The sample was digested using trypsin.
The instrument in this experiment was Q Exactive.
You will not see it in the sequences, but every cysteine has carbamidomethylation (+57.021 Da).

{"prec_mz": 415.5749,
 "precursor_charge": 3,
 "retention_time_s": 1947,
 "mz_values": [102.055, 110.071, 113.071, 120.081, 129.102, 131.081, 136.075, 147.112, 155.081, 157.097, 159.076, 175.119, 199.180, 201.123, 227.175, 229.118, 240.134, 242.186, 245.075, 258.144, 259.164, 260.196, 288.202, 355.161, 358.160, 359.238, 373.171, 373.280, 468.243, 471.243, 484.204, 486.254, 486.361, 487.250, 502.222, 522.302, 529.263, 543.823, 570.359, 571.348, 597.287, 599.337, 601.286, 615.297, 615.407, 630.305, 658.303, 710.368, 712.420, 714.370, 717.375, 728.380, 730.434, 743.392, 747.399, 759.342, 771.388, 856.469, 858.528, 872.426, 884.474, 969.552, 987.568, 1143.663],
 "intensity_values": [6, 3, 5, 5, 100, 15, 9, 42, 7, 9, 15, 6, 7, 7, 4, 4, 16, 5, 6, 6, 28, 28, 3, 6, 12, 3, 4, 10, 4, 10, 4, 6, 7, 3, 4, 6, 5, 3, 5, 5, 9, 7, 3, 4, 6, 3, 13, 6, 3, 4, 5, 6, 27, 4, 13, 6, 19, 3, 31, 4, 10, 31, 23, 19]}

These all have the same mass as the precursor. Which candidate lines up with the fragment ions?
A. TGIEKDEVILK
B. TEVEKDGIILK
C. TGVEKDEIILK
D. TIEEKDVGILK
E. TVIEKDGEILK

Selected: C, TGVEKDEIILK. Matched b and y ion counts: 7 for A, 7 for B, 14 for C, 5 for D and 8 for E.

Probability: 99%
Peak assignments: 102.055: Imm-E, 129.102: y1-H2O, 131.081: a2, 147.112: y1, 157.097: int(GV), 159.076: b2, 199.180: int(II-CO), 201.123: int(VE-CO), 227.175: int(II), 229.118: int(VE), 240.134: b3-H2O, 242.186: y2-H2O, 245.075: int(DE), 258.144: b3, 260.196: y2, 355.161: int(EKD-H2O), 358.160: int(DEI), 373.171: int(EKD), 373.280: y3, 471.243: int(DEII), 486.254: int(KDEI), 486.361: y4, 543.823: y9(2+), 615.407: y5, 630.305: b6, 712.420: y6-H2O, 730.434: y6, 858.528: y7, 872.426: b8, 969.552: y8-H2O, 987.568: y8, 1143.663: y10